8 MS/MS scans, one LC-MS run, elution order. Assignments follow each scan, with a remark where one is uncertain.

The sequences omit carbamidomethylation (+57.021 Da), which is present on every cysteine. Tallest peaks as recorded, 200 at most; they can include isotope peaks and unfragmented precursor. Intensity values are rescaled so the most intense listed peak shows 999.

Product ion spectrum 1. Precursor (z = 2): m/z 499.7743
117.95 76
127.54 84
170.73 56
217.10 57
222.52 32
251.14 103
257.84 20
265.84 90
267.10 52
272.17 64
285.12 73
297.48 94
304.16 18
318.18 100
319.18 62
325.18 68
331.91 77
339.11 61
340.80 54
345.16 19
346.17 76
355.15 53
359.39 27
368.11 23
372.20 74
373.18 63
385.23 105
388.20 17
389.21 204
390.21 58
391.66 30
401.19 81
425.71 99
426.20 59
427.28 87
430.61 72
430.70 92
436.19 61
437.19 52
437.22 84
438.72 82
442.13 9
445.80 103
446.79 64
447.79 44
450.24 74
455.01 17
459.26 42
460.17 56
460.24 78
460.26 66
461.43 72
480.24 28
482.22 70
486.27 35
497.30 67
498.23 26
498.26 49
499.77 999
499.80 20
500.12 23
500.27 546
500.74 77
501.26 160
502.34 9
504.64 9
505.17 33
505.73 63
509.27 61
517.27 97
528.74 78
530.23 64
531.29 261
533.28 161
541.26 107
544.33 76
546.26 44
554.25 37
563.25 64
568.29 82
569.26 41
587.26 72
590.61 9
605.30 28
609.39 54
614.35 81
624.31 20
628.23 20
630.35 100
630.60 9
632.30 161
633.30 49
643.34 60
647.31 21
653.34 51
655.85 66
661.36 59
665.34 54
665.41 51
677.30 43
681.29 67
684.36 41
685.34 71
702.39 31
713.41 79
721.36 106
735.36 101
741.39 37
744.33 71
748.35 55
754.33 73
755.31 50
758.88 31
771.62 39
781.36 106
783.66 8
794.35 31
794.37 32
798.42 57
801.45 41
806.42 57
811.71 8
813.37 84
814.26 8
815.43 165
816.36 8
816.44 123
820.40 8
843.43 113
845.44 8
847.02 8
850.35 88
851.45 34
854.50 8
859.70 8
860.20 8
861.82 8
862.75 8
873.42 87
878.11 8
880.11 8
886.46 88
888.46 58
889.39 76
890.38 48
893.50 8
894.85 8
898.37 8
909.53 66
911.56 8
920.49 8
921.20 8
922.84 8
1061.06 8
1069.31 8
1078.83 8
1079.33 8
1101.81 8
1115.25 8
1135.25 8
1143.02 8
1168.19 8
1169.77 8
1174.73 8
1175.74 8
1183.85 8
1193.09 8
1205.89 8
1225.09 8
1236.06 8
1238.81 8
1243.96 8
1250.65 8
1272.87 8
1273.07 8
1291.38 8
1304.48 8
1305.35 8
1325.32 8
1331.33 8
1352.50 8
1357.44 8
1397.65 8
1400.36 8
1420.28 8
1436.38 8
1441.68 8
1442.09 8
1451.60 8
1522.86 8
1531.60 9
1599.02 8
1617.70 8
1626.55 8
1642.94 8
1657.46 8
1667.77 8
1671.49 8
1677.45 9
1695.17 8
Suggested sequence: unassigned

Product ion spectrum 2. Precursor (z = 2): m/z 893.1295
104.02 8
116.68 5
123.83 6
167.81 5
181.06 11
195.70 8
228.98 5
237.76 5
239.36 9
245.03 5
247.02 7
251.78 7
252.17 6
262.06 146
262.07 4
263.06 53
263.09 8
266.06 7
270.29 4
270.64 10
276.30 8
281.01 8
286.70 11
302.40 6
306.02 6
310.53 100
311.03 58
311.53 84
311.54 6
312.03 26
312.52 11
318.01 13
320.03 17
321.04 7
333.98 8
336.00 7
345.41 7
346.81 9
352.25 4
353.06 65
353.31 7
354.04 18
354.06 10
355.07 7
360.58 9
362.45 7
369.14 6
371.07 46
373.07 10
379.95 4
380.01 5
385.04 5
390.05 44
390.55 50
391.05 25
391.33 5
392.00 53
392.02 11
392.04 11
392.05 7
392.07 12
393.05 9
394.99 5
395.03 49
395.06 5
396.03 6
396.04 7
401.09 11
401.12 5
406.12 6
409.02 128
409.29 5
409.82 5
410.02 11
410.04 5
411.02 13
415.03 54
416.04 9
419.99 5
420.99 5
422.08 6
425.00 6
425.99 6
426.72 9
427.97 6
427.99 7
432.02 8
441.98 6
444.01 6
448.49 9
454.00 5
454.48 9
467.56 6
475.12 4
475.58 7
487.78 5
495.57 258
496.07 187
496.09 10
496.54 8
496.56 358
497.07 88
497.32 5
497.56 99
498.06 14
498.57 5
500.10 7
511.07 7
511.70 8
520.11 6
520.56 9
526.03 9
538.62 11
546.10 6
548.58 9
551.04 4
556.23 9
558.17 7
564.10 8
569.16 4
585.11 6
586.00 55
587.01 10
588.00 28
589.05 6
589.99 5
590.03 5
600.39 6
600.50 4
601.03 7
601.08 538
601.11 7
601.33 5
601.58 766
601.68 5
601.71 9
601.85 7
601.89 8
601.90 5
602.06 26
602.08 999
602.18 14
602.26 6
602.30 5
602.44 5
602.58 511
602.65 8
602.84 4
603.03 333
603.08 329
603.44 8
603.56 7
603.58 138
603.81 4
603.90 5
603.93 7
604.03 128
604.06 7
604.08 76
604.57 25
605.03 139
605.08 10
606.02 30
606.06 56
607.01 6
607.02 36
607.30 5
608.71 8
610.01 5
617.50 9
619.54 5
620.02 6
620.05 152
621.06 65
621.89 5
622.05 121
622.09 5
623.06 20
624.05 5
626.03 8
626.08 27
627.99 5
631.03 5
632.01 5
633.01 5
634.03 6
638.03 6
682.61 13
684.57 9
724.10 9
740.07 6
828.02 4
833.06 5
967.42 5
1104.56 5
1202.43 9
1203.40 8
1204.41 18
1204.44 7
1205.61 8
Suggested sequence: no peptide assigned

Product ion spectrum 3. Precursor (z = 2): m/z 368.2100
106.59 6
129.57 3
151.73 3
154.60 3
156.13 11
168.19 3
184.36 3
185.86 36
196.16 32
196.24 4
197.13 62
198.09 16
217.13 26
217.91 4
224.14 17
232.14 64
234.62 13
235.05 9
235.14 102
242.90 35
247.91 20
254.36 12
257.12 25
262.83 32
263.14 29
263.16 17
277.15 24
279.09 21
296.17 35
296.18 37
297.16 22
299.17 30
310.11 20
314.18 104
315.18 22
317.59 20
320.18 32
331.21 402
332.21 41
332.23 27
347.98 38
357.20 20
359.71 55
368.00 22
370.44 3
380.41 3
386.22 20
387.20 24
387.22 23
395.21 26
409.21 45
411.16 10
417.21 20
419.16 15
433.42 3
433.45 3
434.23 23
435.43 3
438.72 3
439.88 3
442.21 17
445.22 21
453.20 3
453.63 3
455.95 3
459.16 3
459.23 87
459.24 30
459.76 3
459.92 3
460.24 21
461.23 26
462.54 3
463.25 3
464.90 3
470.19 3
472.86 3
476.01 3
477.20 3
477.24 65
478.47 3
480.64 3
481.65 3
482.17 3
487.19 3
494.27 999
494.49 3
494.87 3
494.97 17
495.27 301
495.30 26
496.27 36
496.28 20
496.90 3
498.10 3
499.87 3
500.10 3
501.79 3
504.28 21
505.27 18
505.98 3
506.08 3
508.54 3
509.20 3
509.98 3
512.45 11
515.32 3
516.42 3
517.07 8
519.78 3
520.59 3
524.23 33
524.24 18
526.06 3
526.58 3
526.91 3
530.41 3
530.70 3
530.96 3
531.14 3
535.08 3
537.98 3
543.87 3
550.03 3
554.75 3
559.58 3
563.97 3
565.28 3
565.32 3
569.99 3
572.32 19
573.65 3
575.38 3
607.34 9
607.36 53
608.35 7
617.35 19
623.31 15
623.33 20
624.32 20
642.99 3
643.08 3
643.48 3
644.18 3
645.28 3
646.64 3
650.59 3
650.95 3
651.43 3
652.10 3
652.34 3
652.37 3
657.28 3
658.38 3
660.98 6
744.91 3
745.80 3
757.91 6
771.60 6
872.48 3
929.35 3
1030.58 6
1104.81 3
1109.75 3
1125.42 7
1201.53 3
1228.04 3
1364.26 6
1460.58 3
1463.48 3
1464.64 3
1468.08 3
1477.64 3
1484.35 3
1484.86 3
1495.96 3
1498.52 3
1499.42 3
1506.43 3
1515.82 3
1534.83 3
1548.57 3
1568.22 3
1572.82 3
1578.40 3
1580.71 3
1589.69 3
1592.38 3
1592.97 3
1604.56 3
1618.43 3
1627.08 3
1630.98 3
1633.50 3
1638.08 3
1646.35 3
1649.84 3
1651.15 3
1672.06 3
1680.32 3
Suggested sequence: unassigned

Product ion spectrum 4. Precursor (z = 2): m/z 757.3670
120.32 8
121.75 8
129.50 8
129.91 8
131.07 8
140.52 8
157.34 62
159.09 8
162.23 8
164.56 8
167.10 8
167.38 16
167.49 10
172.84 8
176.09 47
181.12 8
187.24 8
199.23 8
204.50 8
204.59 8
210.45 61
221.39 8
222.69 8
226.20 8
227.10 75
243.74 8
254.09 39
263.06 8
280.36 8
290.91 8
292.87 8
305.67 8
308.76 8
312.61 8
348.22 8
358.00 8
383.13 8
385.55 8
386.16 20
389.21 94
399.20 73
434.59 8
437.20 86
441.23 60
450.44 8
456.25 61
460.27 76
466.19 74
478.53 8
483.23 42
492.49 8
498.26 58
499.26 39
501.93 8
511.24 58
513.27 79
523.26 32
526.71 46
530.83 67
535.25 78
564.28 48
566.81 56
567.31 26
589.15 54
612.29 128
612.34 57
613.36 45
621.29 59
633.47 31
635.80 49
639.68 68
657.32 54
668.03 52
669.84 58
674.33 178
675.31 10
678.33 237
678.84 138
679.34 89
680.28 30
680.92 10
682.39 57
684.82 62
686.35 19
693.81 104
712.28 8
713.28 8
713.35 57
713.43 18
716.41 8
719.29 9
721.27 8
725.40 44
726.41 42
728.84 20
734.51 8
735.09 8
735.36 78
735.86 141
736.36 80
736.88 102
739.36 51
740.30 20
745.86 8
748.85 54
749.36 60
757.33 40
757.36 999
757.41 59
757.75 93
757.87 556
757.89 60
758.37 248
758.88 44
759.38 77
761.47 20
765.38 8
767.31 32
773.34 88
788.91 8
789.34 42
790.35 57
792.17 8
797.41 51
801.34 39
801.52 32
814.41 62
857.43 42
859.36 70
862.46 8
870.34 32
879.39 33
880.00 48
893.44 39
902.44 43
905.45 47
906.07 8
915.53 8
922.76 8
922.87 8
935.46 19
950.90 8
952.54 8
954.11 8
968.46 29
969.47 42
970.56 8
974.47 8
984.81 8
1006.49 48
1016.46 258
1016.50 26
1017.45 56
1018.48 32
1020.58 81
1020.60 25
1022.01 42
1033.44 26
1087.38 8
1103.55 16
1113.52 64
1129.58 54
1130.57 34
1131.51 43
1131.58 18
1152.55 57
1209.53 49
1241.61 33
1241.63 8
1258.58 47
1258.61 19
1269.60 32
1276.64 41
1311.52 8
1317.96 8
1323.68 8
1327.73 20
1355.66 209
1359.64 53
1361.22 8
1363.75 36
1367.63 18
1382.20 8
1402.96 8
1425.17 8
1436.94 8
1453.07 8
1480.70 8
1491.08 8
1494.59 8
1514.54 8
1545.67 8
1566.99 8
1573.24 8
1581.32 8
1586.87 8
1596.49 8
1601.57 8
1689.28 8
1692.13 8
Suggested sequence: no peptide assigned

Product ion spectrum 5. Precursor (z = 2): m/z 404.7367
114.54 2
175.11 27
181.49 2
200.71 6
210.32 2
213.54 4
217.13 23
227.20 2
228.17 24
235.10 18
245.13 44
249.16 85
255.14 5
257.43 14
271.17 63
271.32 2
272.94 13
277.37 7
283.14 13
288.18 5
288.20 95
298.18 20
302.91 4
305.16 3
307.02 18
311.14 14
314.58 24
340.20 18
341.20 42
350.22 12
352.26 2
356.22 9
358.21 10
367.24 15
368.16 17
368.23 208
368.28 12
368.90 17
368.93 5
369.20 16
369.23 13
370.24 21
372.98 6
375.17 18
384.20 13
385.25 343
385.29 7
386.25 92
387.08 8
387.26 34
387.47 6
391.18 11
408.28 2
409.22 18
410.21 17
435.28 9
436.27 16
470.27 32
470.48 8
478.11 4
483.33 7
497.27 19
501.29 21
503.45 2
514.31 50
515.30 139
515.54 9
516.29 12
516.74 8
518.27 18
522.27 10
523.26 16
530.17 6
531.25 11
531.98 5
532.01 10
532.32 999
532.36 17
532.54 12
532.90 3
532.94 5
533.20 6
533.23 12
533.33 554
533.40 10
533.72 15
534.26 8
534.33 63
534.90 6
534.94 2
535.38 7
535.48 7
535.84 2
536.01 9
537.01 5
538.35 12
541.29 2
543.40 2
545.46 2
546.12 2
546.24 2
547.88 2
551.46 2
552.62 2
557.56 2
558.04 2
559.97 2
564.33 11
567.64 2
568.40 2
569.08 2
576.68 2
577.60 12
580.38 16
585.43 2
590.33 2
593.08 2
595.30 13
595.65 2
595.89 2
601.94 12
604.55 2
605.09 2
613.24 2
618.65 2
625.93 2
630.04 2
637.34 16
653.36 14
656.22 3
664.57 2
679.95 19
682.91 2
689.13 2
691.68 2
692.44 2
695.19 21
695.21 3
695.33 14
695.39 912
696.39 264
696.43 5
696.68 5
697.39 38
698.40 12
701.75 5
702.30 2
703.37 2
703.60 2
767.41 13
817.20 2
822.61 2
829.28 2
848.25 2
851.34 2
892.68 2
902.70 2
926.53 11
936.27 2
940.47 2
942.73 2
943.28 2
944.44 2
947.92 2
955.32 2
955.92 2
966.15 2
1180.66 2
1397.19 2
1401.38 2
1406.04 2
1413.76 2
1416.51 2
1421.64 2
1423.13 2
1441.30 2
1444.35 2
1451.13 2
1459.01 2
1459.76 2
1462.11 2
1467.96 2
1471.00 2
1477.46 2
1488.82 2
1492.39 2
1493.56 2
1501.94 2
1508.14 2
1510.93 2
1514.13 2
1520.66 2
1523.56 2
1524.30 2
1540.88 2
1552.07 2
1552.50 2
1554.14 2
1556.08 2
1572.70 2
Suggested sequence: AAKSYLR [uncertain]
Matched peaks: 271.17 b3; 288.20 y2; 340.20 b4-H2O; 358.21 b4; 369.23 y6²⁺

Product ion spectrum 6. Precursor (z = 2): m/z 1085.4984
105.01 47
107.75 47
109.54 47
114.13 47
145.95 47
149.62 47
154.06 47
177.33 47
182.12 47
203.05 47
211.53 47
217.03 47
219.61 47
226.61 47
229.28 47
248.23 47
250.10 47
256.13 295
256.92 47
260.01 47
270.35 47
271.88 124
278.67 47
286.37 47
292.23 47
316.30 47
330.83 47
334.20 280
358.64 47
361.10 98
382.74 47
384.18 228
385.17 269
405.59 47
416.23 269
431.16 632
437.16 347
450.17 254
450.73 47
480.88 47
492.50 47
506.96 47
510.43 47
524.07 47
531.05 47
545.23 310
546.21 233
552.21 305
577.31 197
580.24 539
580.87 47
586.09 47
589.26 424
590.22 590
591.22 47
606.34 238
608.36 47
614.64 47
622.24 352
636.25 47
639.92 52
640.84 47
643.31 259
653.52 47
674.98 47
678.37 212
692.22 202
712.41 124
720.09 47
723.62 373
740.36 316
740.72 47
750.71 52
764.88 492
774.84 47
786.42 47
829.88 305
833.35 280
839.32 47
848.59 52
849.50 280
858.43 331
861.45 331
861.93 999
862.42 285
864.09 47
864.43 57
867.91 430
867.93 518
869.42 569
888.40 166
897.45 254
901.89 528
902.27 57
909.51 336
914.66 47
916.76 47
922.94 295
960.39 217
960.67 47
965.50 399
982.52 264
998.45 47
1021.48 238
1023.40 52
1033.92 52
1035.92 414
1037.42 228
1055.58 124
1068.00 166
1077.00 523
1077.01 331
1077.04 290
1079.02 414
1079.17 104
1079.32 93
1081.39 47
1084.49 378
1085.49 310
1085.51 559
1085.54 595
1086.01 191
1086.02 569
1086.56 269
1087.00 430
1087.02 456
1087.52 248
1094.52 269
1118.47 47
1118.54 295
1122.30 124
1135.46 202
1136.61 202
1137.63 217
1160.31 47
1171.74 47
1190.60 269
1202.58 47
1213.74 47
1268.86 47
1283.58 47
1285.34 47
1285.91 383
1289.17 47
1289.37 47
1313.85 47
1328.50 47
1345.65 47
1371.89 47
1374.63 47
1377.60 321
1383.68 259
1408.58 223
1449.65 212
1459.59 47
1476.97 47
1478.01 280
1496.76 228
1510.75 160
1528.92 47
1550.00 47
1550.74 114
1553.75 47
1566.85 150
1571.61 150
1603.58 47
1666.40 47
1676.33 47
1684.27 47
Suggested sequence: unidentified

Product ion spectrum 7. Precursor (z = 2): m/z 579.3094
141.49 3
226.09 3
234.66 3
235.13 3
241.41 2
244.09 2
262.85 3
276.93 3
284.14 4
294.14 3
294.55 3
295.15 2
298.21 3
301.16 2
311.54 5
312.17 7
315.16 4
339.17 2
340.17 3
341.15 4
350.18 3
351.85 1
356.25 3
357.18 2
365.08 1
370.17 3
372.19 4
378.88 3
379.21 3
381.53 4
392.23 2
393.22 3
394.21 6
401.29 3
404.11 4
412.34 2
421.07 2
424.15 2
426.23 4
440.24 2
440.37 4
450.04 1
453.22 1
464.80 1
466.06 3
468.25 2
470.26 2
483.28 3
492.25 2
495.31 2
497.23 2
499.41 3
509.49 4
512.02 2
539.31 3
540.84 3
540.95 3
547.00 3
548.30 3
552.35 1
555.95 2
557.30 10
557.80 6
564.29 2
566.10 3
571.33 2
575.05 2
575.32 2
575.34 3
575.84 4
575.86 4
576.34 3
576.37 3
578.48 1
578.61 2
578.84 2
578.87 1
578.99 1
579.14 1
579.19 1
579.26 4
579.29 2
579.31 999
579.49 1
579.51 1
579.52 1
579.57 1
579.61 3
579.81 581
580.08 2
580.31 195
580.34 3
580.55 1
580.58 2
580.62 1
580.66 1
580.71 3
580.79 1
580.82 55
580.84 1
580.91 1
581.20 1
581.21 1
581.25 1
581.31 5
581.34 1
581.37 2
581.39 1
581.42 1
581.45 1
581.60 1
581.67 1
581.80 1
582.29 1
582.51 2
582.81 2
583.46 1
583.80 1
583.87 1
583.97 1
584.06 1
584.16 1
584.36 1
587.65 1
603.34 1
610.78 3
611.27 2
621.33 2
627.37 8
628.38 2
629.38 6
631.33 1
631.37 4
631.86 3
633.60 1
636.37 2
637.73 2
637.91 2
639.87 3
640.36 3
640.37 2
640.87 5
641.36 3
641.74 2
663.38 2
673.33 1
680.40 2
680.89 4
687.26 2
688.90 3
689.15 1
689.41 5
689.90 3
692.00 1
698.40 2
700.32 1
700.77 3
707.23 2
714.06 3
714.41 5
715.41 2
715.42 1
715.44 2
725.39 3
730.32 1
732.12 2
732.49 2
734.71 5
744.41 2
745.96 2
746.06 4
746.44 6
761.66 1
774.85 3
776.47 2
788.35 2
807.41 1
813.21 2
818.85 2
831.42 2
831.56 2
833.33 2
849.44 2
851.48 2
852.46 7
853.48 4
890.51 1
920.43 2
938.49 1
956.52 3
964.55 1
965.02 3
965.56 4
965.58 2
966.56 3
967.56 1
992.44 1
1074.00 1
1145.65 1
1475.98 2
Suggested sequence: not identified

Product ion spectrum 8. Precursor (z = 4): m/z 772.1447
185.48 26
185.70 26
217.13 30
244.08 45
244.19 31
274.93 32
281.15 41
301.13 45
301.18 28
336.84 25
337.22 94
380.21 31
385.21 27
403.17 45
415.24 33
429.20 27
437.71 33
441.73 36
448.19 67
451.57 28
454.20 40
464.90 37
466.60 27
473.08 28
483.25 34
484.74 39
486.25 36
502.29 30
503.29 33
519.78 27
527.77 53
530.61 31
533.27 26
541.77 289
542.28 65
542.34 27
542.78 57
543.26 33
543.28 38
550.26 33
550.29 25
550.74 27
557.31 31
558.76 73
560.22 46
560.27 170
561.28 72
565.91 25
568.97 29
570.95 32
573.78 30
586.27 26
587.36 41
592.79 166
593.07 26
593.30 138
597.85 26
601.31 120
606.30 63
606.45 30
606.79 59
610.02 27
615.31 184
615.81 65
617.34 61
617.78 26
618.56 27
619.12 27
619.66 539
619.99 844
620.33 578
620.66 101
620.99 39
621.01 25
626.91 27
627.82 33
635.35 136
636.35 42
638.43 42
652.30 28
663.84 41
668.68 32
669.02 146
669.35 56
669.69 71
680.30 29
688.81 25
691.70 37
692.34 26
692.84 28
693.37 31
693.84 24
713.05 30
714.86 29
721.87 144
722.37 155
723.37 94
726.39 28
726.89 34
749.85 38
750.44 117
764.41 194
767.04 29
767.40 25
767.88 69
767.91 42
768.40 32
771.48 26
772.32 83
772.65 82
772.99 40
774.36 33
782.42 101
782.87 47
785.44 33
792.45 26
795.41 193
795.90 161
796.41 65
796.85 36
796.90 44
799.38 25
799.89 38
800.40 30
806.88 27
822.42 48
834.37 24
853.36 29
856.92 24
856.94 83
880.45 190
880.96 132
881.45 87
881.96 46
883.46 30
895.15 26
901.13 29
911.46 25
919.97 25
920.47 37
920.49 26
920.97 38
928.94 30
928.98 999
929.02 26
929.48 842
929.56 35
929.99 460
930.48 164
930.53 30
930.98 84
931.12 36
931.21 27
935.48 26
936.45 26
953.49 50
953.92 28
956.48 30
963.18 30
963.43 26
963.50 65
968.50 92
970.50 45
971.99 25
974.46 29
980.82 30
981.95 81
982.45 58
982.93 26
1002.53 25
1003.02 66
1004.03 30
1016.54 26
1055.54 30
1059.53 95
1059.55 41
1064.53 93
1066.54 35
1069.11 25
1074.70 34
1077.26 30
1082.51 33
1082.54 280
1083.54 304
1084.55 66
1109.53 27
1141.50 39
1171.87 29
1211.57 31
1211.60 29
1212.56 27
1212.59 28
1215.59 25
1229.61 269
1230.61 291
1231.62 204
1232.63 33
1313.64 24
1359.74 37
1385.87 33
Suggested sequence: EAALHIFWNFPGIFGNQQQHYLDVIK [probable]
Matched peaks: 301.13 int(WN); 385.21 b4; 415.24 int(FPGI); 484.74 b8²⁺; 530.61 y13³⁺; 533.27 b9-NH3²⁺; 541.77 b9²⁺; 561.28 int(IFWN); 587.36 y5; 606.30 b10-H2O²⁺; 606.79 b10-NH3²⁺; 615.31 b10²⁺; 615.81 b10²⁺ iso1; 617.34 b6-H2O; 619.66 y16³⁺; 619.99 y16³⁺ iso1; 620.33 y16³⁺ iso2; 620.66 y16³⁺ iso3; 627.82 y10-NH3²⁺; 635.35 b6; 636.35 b6 iso1; 663.84 b11²⁺; 668.68 y17³⁺; 692.34 b12²⁺; 692.84 b12²⁺ iso1; 693.37 y11²⁺; 721.87 y12²⁺; 722.37 y12²⁺ iso1; 750.44 y6; 764.41 b7-H2O; 767.88 precursor-NH3⁴⁺; 782.42 b7; 795.41 y13²⁺; 795.90 y13²⁺ iso1; 796.41 y13²⁺ iso2; 822.42 b14²⁺; 880.45 y15²⁺; 880.96 y15²⁺ iso1; 901.13 y22³⁺; 919.97 y16-H2O²⁺; 920.47 y16-NH3²⁺; 920.97 y16-NH3²⁺ iso1; 928.98 y16²⁺; 929.48 y16²⁺ iso1; 929.99 y16²⁺ iso2; 930.48 y16²⁺ iso3; 968.50 b8; 971.99 b17²⁺; 1002.53 y17²⁺; 1059.55 y18²⁺; 1064.53 b9-H2O; 1082.54 b9; 1083.54 b9 iso1; 1084.55 b9 iso2; 1211.60 b10-H2O; 1229.61 b10; 1230.61 b10 iso1; 1231.62 b10 iso2; 1232.63 b10 iso3

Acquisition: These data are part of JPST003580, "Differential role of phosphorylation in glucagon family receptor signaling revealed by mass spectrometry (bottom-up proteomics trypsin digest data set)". The sample was obtained from Homo sapiens. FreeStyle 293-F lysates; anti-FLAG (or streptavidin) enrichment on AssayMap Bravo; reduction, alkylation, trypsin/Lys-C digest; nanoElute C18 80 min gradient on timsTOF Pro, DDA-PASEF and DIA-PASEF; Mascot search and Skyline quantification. Sample details: strain: FreeStyle 293-F; material: cells; treatment: vehicle (DMSO); time: 10 min. For digestion, trypsin was used.